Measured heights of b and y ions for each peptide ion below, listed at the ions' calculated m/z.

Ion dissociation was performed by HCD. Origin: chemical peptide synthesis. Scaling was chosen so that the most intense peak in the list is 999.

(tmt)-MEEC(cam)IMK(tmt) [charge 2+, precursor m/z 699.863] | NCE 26
(376.276,999) y1
(361.211,849) b1
(490.253,799) b2
(507.316,659) y2
(909.474,639) y5
(619.296,599) b3
(780.431,589) y4
(1038.516,480) y6
(892.411,390) b5
(620.400,340) y3
(779.327,340) b4
(1023.451,260) b6

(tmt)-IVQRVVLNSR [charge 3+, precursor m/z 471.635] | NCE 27
(363.745,999) b4++
(687.415,620) y6
(588.346,597) y5
(619.893,586) b9++
(576.377,562) b8++
(489.278,539) y4
(442.323,390) b2
(535.825,356) y9++
(519.355,344) b7++
(175.119,333) y1
(462.813,276) b6++
(376.194,195) y3
(343.254,172) b1
(413.279,103) b5++
(570.381,103) b3
(422.262,69) y7++

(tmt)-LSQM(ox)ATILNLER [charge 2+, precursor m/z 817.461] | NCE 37
(175.119,999) y1
(343.254,823) b1
(430.286,411) b2
(558.345,353) b3
(757.457,294) y6
(929.541,294) y8
(858.504,176) y7
(304.162,118) y2
(417.246,118) y3
(531.289,118) y4
(644.373,118) y5
(877.465,118) b6
(990.549,59) b7

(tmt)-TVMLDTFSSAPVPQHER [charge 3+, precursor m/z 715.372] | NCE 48
(561.327,999) b3
(430.286,959) b2
(789.438,749) b5
(331.218,569) b1
(666.332,380) y5
(175.119,360) y1
(674.411,280) b4
(862.453,220) y7
(441.220,190) y3
(890.485,130) b6
(304.162,110) y2
(569.279,70) y4
(333.670,60) y5++
(765.400,40) y6
(933.490,30) y8
(1020.522,30) y9
(1107.554,30) y10
(1037.554,10) b7

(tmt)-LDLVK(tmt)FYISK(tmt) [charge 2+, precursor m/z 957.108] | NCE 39
(458.281,999) b2
(463.308,599) y2
(728.471,589) y8++
(571.365,579) b3
(886.524,440) y5
(376.276,430) y1
(670.434,430) b4
(1027.692,370) b5
(739.455,360) y4
(576.392,300) y3
(343.254,280) b1
(669.415,250) b7++
(622.394,240) y6++
(1174.760,200) b6
(1243.781,200) y6
(785.984,140) y9++
(1337.823,140) b7
(725.957,130) b8++
(587.884,120) b6++
(671.929,100) y7++
(1450.907,90) b8
(514.349,80) b5++
(1342.850,80) y7
(1455.934,80) y8
(769.473,50) b9++
(1570.961,40) y9

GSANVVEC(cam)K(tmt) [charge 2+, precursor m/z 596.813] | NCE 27
(764.417,999) y4
(665.349,849) y3
(536.306,430) y2
(429.209,290) b5
(330.141,160) b4
(376.276,150) y1
(528.278,120) b6
(863.486,110) y5
(489.268,60) y6++
(382.712,40) y4++
(657.320,40) b7
(977.529,30) y6
(145.061,20) b2
(817.351,20) b8

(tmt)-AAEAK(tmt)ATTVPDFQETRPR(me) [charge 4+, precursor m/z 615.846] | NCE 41
(474.257,999) y7++
(601.861,500) b8++
(272.172,380) y4++
(551.337,280) b7++
(465.295,270) b5++
(757.435,270) b11++
(286.187,260) y2
(651.395,240) b9++
(501.287,220) b3
(580.296,210) y9++
(500.813,190) b6++
(189.135,180) y1
(301.207,120) b1
(372.244,100) b2
(1159.585,100) y9
(572.324,90) b4
(543.336,70) y4
(766.397,70) y13++
(400.722,50) y6++
(672.379,50) y5
(630.353,40) y14+++
(654.032,40) y15+++
(947.506,40) y7
(336.693,30) y5++
(629.831,30) y10++
(680.354,30) y11++
(720.725,30) y17+++
(221.648,20) y3++
(442.288,20) y3
(730.878,20) y12++
(800.437,20) y6
(531.770,10) y8++
(697.046,10) y16+++
(725.732,10) b16+++
(758.083,10) b17+++
(830.969,10) b12++
(959.520,10) b14++
(1062.533,10) y8

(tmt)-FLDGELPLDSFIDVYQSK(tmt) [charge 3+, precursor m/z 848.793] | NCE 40
(791.414,999) b5
(904.498,849) b6
(463.308,549) y2
(376.276,529) y1
(754.430,360) y4
(605.350,350) b3
(591.366,300) y3
(377.239,150) b1
(968.525,140) y6
(490.323,130) b2
(662.371,110) b4
(853.498,80) y5
(1229.661,60) b9
(1114.635,40) b8
(970.514,30) y15++
(1001.551,30) b7
(1081.609,30) y7
(1316.694,30) b10